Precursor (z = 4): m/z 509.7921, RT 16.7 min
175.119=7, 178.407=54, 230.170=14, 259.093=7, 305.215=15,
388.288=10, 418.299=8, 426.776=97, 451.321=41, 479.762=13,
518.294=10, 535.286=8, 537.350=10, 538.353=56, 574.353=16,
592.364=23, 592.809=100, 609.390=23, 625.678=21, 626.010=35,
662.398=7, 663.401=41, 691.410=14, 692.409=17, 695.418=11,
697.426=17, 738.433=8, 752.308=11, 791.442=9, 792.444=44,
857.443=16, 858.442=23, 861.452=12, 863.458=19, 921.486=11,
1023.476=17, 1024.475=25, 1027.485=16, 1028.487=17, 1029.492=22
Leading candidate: [TMTpro]-K[TMTpro]DIC[Carbamidomethyl]NAMGSK[TMTpro]
Certainty: 90%
Chemical formula: C68[13C]21H153N17[15N]6O25S2 | Precursor error: +0.8 ppm | Bond coverage: 3 of 9 | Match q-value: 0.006 | Protein: Cilia- and flagella-associated protein 43 (CFAP43, Q8NDM7) | Location: 1604-1613 | Observed mass: 2035.139 Da | Order taken from the database: K1-D2, I3-G8
Assigned peaks:
305.215  tag ion
426.776  b(2)++
451.321  y(1)+
538.353  y(2)+
592.809  y(8)++

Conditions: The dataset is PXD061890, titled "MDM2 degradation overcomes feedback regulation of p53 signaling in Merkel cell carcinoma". The specimen is from Homo sapiens. Protein digestion was performed with trypsin. Spectra were acquired by HCD fragmentation; the instrument was Orbitrap Fusion Lumos.